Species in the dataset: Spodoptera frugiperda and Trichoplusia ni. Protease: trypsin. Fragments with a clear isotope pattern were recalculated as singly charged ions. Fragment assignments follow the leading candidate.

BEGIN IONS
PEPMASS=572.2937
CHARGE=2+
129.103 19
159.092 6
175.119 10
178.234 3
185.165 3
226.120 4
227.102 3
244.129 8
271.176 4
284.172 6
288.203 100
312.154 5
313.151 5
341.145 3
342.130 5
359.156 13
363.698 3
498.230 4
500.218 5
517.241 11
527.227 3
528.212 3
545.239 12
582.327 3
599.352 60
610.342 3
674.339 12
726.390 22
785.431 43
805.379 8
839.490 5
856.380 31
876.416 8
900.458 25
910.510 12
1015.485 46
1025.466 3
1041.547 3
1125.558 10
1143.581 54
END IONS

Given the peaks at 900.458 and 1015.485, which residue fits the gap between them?
The step is 115.027; asparagine (N) with deamidation has residue mass 115.027 and matches it.

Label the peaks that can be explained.
175.119 [y(1)] | 288.203 [y(2)] | 599.352 [y(5)] | 785.431 [y(6)] | 900.458 [y(7)] | 1015.485 [y(8)] | 244.129 [b(2)] | 359.156 [b(3)] | 545.239 [b(4)] | 856.380 [b(7)] | 271.176 [y(2)-17] | 582.327 [y(5)-17] | 226.120 [b(2)-18] | 227.102 [b(2)-17] | 341.145 [b(3)-18] | 342.130 [b(3)-17] | 527.227 [b(4)-18] | 528.212 [b(4)-17] | 517.241 [a(4)] | 1143.581 [precursor] | 312.154 [internal PVD] | 159.092 [imm(W)]

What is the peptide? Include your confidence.
KN[+0.9840]DWPVDIR, confident

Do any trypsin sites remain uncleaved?
1, on the C-terminal side of K1.

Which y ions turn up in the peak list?
y1, y2, y5, y6, y7 and y8.

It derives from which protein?
Aconitate hydratase, mitochondrial (LOC118264042, A0A9R0CX38, Spodoptera frugiperda), residues 376 to 384; number of other genes with the same peptide: 2.